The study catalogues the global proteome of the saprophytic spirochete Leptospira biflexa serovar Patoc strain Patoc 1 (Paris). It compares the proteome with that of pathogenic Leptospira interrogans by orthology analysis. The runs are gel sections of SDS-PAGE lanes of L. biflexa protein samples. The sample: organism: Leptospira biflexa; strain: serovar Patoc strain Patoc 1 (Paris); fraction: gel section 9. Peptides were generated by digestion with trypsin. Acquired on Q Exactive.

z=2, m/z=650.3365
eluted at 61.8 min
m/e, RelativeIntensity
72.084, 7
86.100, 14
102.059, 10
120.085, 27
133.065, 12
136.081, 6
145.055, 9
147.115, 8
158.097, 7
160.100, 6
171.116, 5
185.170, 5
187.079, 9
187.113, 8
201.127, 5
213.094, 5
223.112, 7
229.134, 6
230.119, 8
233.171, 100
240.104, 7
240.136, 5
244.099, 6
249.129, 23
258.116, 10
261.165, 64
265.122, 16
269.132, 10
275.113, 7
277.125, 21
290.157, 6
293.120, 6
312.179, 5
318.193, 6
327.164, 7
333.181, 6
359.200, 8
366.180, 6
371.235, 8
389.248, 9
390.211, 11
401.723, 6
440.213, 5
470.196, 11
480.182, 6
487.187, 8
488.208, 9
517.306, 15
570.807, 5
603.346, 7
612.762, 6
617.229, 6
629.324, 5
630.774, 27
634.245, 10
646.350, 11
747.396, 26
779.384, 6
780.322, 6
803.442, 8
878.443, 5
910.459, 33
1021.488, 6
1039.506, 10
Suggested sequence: LFEYTEQEIK - secure
Modified residues: none
Calculated monoisotopic mass: 1298.6394 Da
Error: +14.6 ppm
Bonds covered: 7 of 9
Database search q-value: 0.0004
Precursor neutral mass: 1298.658 Da
Order taken from the database: L1-F2, E8-I9
Peak assignments: 86.100 = a1; 102.059 = imm(E); 120.085 = imm(F); 147.115 = y1; 230.119 = internal-EQ-28; 233.171 = a2; 240.104 = internal-EQ-18; 249.129 = internal-FE-28; 258.116 = internal-EQ; 261.165 = b2; 265.122 = internal-YT; 277.125 = internal-FE; 293.120 = internal-EY; 371.235 = y3-18; 389.248 = y3; 390.211 = b3; 488.208 = internal-TEQE; 517.306 = y4; 629.324 = y5-17; 646.350 = y5; 747.396 = y6; 910.459 = y7; 1021.488 = y8-18; 1039.506 = y8